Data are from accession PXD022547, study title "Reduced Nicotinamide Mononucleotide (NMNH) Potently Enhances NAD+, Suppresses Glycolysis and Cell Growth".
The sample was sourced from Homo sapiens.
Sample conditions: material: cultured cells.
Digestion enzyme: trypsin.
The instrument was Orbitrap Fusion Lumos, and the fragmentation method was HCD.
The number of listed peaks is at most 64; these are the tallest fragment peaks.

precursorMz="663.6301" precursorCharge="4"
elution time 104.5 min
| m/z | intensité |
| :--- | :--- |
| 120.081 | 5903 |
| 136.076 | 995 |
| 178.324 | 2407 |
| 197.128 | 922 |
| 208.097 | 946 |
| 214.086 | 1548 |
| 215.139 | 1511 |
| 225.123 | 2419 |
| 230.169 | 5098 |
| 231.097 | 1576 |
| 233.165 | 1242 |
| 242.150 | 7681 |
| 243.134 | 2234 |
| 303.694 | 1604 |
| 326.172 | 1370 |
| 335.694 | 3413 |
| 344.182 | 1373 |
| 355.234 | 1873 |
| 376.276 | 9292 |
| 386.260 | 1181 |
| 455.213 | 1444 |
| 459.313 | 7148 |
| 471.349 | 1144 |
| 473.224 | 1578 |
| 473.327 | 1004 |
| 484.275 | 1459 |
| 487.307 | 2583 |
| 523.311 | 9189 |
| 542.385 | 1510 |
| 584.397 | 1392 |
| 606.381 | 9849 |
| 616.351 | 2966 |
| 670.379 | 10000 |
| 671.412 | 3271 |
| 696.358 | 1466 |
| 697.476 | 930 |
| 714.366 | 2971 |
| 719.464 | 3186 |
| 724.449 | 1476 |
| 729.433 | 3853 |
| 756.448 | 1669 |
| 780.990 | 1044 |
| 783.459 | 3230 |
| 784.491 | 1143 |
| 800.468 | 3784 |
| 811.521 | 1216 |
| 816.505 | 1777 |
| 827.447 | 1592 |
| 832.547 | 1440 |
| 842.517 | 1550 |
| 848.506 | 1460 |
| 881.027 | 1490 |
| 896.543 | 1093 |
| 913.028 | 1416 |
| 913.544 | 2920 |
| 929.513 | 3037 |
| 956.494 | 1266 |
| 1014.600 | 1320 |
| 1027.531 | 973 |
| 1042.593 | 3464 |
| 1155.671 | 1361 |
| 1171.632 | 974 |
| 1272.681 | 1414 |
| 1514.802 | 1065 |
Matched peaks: 120.081: immonium F, 215.139: internal-LE-28, 225.123: b2-17, 230.169: whole tag, 231.097: internal-ET, 242.150: b2, 243.134: internal-LE, 303.694: y3-64^2, 326.172: internal-LET-18, 335.694: y3^2, 344.182: internal-LET, 355.234: b3, 376.276: y1, 459.313: y2-64, 471.349: internal-LK(+229.16), 473.224: internal-LETE, 484.275: b4, 487.307: internal-K(+229.16)E, 523.311: y2, 542.385: internal-ALK(+229.16), 606.381: y3-64, 616.351: internal-K(+229.16)EE, 670.379: y3, 696.358: b6-18, 714.366: b6, 719.464: y4-64, 724.449: y8-64^2, 729.433: internal-LK(+229.16)EE, 756.448: y8^2, 783.459: y4, 816.505: y10-64^2, 827.447: b7, 832.547: y5-64, 848.506: y10^2, 881.027: y11-64^2, 896.543: y5, 913.028: y11^2, 956.494: b8, 1027.531: b9
What it could be:
  LQLETEIEALK(+229.16)EELLFM(+15.99)K(+229.16) | 99%
Modifications: a TMT 6/10/11-plex tag on K11, oxidation on M17 and a TMT 6/10/11-plex tag on K18
Chemical formula: C115[13C]8H205N23[15N]2O36S
Calculated monoisotopic mass: 2650.4909 Da
Matched intensity: 75%
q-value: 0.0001
Protein: Keratin, type I cytoskeletal 18 (KRT18, P05783)
Residues: 197-214
Organism: Homo sapiens
Neutral mass: 2650.491 Da
Order not fixed by the main ion series: L1-Q2, T5-E6, K11-E13